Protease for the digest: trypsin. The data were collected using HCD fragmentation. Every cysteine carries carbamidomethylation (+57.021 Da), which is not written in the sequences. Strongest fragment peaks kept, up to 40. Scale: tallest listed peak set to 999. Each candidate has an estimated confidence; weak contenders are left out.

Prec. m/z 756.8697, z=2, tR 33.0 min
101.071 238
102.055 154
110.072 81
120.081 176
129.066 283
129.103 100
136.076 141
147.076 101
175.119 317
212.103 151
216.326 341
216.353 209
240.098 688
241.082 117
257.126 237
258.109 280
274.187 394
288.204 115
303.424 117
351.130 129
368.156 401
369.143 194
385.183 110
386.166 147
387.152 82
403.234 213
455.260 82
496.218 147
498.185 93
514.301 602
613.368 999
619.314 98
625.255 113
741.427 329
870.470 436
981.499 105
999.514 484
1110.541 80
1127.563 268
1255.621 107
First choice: EQQQEEQPLEVR
Conf.: 0.99
Formula: C62H101N19O25 | Monoisotopic mass: 1511.7216 Da | Mass error: +2.1 ppm | Intensity explained: 71% | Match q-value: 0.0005 | Neutral mass: 1511.725 Da
Peak labels:
m/z 613.37: y_5+
m/z 240.10: b_2-H2O+
m/z 999.51: y_8+
m/z 870.47: y_7+
m/z 368.16: b_3-H2O+
m/z 274.19: y_2+
m/z 741.43: y_6+
m/z 175.12: y_1+
m/z 258.11: b_2+
m/z 1127.56: y_9+
m/z 101.07: imm(Q)
m/z 257.13: internal-QQ
m/z 403.23: y_3+
m/z 369.14: b_3-NH3+
m/z 102.06: a_1+
m/z 386.17: b_3+
m/z 496.22: b_4-H2O+
m/z 241.08: b_2-NH3+
m/z 625.26: b_5-H2O+
m/z 385.18: internal-QQQ
m/z 1255.62: y_10+
m/z 981.50: y_8-H2O+
m/z 619.31: y_10-H2O++
m/z 387.15: internal-QEE
m/z 1110.54: y_9-NH3+